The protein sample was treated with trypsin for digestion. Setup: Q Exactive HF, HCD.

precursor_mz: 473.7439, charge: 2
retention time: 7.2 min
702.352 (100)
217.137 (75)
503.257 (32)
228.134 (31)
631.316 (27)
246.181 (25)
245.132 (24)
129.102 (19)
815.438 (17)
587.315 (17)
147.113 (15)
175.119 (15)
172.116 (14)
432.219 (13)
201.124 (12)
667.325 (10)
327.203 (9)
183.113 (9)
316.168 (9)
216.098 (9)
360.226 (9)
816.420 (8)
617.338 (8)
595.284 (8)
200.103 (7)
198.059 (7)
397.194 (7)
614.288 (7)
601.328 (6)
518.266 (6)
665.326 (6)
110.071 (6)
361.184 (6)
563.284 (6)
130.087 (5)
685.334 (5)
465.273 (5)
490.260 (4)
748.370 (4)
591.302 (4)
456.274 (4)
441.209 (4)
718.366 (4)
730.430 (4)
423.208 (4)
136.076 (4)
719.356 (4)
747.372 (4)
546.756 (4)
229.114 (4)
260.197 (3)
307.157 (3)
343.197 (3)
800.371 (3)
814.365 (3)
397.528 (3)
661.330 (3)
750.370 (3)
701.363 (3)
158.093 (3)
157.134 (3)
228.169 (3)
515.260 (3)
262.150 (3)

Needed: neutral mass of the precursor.
In daltons, 945.473, from (m/z − 1.00728) × 2.

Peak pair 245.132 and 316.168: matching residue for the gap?
Difference 71.036, in line with alanine (A) (residue mass 71.037).

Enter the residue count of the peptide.
A total of 9 residues.

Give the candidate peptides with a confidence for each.
MLAQAAGER (very high)

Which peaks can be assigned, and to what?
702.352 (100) y7+
217.137 (75) a2+
503.257 (32) y5+
228.134 (31) ?
631.316 (27) y6+
246.181 (25) ?
245.132 (24) b2+
129.102 (19) ?
815.438 (17) y8+
587.315 (17) ?
147.113 (15) ?
175.119 (15) y1+
172.116 (14) ?
432.219 (13) y4+
201.124 (12) ?
667.325 (10) ?
327.203 (9) ?
183.113 (9) ?
316.168 (9) b3+
216.098 (9) ?
360.226 (9) ?
816.420 (8) ?
617.338 (8) ?
595.284 (8) ?
200.103 (7) int AQ
198.059 (7) ?
397.194 (7) ?
614.288 (7) y6-NH3+
601.328 (6) ?
518.266 (6) ?
665.326 (6) ?
110.071 (6) ?
361.184 (6) y3+
563.284 (6) ?
130.087 (5) ?
685.334 (5) ?
465.273 (5) ?
490.260 (4) ?
748.370 (4) ?
591.302 (4) ?
456.274 (4) ?
441.209 (4) ?
718.366 (4) ?
730.430 (4) ?
423.208 (4) ?
136.076 (4) ?
719.356 (4) ?
747.372 (4) ?
546.756 (4) ?
229.114 (4) ?
260.197 (3) ?
307.157 (3) y6-H2O++
343.197 (3) ?
800.371 (3) ?
814.365 (3) ?
397.528 (3) ?
661.330 (3) ?
750.370 (3) ?
701.363 (3) ?
158.093 (3) y1-NH3+
157.134 (3) ?
228.169 (3) ?
515.260 (3) b5+
262.150 (3) ?